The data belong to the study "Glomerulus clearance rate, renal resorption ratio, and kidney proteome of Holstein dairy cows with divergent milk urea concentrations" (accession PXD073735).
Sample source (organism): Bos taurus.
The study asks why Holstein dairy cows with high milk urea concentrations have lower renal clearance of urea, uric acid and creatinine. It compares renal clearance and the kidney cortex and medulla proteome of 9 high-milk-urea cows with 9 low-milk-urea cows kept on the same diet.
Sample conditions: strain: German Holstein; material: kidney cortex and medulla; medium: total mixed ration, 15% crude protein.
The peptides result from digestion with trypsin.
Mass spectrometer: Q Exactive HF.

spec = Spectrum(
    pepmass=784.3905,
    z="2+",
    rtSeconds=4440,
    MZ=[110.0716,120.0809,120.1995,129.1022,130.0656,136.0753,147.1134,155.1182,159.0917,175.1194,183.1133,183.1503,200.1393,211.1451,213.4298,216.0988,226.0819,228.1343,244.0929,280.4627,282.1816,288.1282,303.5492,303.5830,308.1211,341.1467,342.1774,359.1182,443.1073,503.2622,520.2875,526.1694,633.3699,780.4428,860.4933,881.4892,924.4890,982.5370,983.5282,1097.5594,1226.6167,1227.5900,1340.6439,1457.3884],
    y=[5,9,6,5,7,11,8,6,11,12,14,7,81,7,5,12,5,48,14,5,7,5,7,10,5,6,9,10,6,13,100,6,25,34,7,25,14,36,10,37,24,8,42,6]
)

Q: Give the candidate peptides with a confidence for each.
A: NLNEDTTFLPFTR
Chance of being right: 99%

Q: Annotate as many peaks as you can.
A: [(520.2875, "y4"), (200.1393, "a2"), (228.1343, "b2"), (1340.6439, "y11"), (1097.5594, "y9"), (982.5370, "y8"), (780.4428, "y6"), (881.4892, "y7"), (633.3699, "y5"), (1226.6167, "y10"), (244.0929, "internal NE"), (503.2622, "y4-NH3"), (216.0988, "internal NE-CO"), (175.1194, "y1"), (359.1182, "internal NED"), (342.1774, "b3"), (120.0809, "imm(F)"), (211.1451, "internal LP"), (183.1503, "internal LP-CO"), (226.0819, "internal NE-H2O")]

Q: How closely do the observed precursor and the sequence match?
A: The calculated m/z comes out at 784.3912, for an error of -0.9 ppm.